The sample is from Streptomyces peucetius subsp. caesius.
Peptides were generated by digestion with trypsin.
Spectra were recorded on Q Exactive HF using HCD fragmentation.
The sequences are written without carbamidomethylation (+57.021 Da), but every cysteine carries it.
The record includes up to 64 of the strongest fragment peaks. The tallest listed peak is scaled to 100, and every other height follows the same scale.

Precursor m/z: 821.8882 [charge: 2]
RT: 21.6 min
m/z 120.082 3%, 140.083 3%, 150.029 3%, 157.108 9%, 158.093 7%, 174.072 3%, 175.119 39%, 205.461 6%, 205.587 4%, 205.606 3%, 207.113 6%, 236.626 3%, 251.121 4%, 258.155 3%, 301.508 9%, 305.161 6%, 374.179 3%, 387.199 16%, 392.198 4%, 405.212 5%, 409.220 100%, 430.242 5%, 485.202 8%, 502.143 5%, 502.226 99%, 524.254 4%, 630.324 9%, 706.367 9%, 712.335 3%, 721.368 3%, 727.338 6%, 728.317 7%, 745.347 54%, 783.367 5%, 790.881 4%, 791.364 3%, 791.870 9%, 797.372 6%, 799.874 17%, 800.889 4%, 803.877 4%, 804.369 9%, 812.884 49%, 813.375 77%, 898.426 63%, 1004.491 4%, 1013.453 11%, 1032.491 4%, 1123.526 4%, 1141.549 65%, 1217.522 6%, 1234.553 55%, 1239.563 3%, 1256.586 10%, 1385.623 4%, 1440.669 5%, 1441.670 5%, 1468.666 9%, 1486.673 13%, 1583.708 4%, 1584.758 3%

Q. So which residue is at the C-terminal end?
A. Arginine, written R.

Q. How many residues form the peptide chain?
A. 14 residues in total.

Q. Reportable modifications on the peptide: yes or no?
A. No reportable modification.

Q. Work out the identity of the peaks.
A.
120.08,immonium F
157.11,y1-H2O
158.09,y1-NH3
175.12,y1
258.16,b2
305.16,y2-NH3
387.20,b3
392.20,y3-NH3
409.22,y3
485.20,b4-NH3
502.23,b4
524.25,y4
630.32,b5
727.34,b6-H2O
728.32,b6-NH3
745.35,b6
797.37,y7
812.88,precursor-H2O²⁺
813.38,precursor-NH3²⁺
898.43,y8
1013.45,y9
1032.49,b9
1123.53,y10-H2O
1141.55,y10
1217.52,b11-NH3
1234.55,b11
1239.56,y11-NH3
1256.59,y11
1385.62,y12
1440.67,a13
1441.67,a13 iso1
1468.67,b13
1486.67,y13

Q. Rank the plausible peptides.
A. RTEDKDTSVSDSFR 99%

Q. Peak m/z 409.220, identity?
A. The peak at m/z 409.220 is y3: the last 3 residues (SFR), charge 1+.

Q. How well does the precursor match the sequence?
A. theoretical_mz=821.8870; error=+1.5 ppm.

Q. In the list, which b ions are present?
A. b2, b3, b4, b5, b6, b9, b11 and b13.